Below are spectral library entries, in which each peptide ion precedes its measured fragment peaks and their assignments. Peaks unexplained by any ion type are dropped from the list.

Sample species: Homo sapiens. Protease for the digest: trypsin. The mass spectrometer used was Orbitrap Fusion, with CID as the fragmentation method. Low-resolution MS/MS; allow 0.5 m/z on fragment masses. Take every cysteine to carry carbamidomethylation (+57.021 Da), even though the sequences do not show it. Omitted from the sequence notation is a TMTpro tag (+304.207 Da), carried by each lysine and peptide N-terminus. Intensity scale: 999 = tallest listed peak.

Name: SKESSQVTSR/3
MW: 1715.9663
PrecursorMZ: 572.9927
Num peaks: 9
477.5 227 b3(2+)
520.6 156 b4(2+)
555.4 379 b5-H2O(2+)
564.2 999 b5(2+)
567.2 412 precursor-H2O(3+)
628.5 137 b6(2+)
678.0 167 b7(2+)
764.3 136 y7
765.3 67 y7+i
Confidence: confident

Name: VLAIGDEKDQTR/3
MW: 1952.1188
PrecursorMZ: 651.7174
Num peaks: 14
387.3 64 y3-NH3
404.3 432 y3
405.2 79 y3+i
517.5 99 b2
540.9 664 y6(2+)
588.5 121 b3
589.6 60 b3+i
701.6 98 b4
718.2 87 b8(2+)
719.2 125 y10(2+)
775.6 999 y11(2+) or b9(2+)
839.6 73 b10(2+)
873.6 256 b6
874.5 51 b6+i
Confidence: confident

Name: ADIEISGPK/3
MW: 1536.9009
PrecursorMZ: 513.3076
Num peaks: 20
274.8 282 y2(2+)
303.3 501 y3(2+)
346.8 190 y4(2+)
403.4 95 y5(2+)
423.9 233 b5(2+)
451.4 287 y1
467.4 999 b6(2+)
507.3 225 precursor-H2O(3+)
548.4 196 y2
549.4 42 y2+i
604.4 49 b3
605.4 416 y3
606.4 99 y3+i
692.4 72 y4
733.4 78 b4
846.5 99 b5
847.4 39 b5+i
933.6 138 b6
990.6 42 b7
991.6 29 b7+i
Confidence: confident

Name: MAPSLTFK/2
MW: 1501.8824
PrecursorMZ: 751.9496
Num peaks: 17
408.3 119 a1
436.3 584 b1
451.4 266 y1
507.3 807 b2
598.6 182 y2
699.6 453 y3
700.6 198 y3+i
743.1 413 precursor-H2O(2+)
804.6 121 b5
812.6 176 y4
899.6 123 y5
905.5 100 b6
996.6 999 y6
997.7 319 y6+i
1052.7 105 b7
1067.7 531 y7
1068.7 162 y7+i
Confidence: confident